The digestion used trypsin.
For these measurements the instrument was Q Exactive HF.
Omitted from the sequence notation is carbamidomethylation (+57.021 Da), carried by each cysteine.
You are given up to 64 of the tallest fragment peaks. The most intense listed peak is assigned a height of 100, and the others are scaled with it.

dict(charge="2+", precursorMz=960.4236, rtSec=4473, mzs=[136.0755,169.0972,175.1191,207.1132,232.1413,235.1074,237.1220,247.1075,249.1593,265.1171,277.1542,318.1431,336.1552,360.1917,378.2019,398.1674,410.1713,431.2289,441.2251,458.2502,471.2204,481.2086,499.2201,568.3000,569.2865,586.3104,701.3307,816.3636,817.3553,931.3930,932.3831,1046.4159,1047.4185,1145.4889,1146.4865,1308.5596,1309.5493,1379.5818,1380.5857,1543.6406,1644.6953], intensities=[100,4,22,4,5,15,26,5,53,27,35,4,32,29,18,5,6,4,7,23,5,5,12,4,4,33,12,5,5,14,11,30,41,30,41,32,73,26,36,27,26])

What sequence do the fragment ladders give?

At charge 2+, a precursor m/z of 960.4236 gives a neutral mass of 1918.833 Da.

Take water plus a proton (19.018) as the start and read the y series from the C-terminus:
y1 175.1191: +156.1013 = R
y3 458.2502: +283.1311 = a gap that could be P + W
y4 586.3104: +128.0602 = Q
y5 701.3307: +115.0203 = D
y6 816.3636: +115.0329 = D
y7 931.3930: +115.0294 = D
y8 1046.4159: +115.0229 = D
y9 1145.4889: +99.0730 = V
y10 1308.5596: +163.0707 = Y
y11 1379.5818: +71.0222 = A
Delta mass, final y ion to intact peptide (MH+): 540.26 = a gap (residues unknown)

Reading from the N-terminal end, the b series starts at a proton (1.007):
b2 277.1542: +276.1469 = a gap that could be L/I + Y
b3 378.2019: +101.0477 = T

The complement of y 1379.5818 lies 163.06 from b 378.2019: Y

Putting the steps together: <276.1469>TYAYVDDDDQ<283.1311>R. This is not a full sequence.

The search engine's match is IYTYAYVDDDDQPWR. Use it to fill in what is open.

276.1469: IY, 276.147 by calculation
283.1311: PW, 283.132 by calculation
Calculated mass 1918.837 Da; observed 1918.833 Da.

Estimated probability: 0.99
Fragment matches: 136.0755 is Y immonium | 175.1191 is y1 | 207.1132 is internal YA-CO | 235.1074 is internal YA | 237.1220 is internal YT-CO | 247.1075 is internal YT-H2O | 249.1593 is a2 | 265.1171 is internal YT | 277.1542 is b2 | 318.1431 is internal TYA-H2O | 336.1552 is internal TYA | 360.1917 is b3-H2O | 378.2019 is b3 | 441.2251 is y3-NH3 | 458.2502 is y3 | 499.2201 is internal YTYA | 568.3000 is y4-H2O | 569.2865 is y4-NH3 | 586.3104 is y4 | 701.3307 is y5 | 816.3636 is y6 | 931.3930 is y7 | 1046.4159 is y8 | 1145.4889 is y9 | 1146.4865 is y9+i | 1308.5596 is y10 | 1379.5818 is y11 | 1380.5857 is y11+i